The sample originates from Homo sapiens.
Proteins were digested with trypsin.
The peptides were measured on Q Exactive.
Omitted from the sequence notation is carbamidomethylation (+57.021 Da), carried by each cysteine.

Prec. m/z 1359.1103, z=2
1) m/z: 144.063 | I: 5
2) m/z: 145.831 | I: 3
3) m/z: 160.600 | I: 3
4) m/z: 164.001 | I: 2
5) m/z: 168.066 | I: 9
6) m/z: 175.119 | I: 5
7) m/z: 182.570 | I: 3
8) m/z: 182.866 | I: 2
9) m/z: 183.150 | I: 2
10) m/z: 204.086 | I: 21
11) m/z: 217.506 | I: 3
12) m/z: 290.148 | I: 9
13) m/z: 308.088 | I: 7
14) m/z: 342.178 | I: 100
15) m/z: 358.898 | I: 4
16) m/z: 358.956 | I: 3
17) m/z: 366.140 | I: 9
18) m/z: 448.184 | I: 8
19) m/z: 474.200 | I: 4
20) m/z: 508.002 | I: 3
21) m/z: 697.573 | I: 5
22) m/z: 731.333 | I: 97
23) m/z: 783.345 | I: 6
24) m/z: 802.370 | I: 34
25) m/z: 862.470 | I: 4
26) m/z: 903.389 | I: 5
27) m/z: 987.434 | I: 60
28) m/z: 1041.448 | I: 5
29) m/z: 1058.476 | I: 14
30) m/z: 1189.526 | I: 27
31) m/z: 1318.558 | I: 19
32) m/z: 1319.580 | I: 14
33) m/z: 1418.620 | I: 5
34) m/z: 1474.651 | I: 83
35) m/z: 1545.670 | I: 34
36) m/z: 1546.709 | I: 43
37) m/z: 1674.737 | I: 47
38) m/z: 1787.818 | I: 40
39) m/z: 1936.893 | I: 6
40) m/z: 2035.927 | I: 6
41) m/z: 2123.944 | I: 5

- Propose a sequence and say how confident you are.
  FGQDFSTFLEAGVEMAGQAPSQEDR (confident, 99%)

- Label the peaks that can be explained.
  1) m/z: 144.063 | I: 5 unknown
2) m/z: 145.831 | I: 3 unknown
3) m/z: 160.600 | I: 3 unknown
4) m/z: 164.001 | I: 2 unknown
5) m/z: 168.066 | I: 9 unknown
6) m/z: 175.119 | I: 5 y1
7) m/z: 182.570 | I: 3 unknown
8) m/z: 182.866 | I: 2 unknown
9) m/z: 183.150 | I: 2 unknown
10) m/z: 204.086 | I: 21 unknown
11) m/z: 217.506 | I: 3 unknown
12) m/z: 290.148 | I: 9 y2
13) m/z: 308.088 | I: 7 unknown
14) m/z: 342.178 | I: 100 unknown
15) m/z: 358.898 | I: 4 unknown
16) m/z: 358.956 | I: 3 unknown
17) m/z: 366.140 | I: 9 unknown
18) m/z: 448.184 | I: 8 b4
19) m/z: 474.200 | I: 4 unknown
20) m/z: 508.002 | I: 3 unknown
21) m/z: 697.573 | I: 5 unknown
22) m/z: 731.333 | I: 97 y6
23) m/z: 783.345 | I: 6 b7
24) m/z: 802.370 | I: 34 y7
25) m/z: 862.470 | I: 4 unknown
26) m/z: 903.389 | I: 5 unknown
27) m/z: 987.434 | I: 60 y9
28) m/z: 1041.448 | I: 5 y10-NH3
29) m/z: 1058.476 | I: 14 y10
30) m/z: 1189.526 | I: 27 y11
31) m/z: 1318.558 | I: 19 y12
32) m/z: 1319.580 | I: 14 unknown
33) m/z: 1418.620 | I: 5 unknown
34) m/z: 1474.651 | I: 83 y14
35) m/z: 1545.670 | I: 34 y15
36) m/z: 1546.709 | I: 43 unknown
37) m/z: 1674.737 | I: 47 y16
38) m/z: 1787.818 | I: 40 b17
39) m/z: 1936.893 | I: 6 unknown
40) m/z: 2035.927 | I: 6 y19
41) m/z: 2123.944 | I: 5 unknown

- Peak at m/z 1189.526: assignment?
  m/z 1189.526 corresponds to y11, i.e. the last 11 residues (MAGQAPSQEDR), charge 1+.

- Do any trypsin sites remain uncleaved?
  None were missed.

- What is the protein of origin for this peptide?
  Talin-1 (TLN1, Q9Y490), residues 1274 to 1298.

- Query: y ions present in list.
  y1, y2, y6, y7, y9, y10, y11, y12, y14, y15, y16 and y19.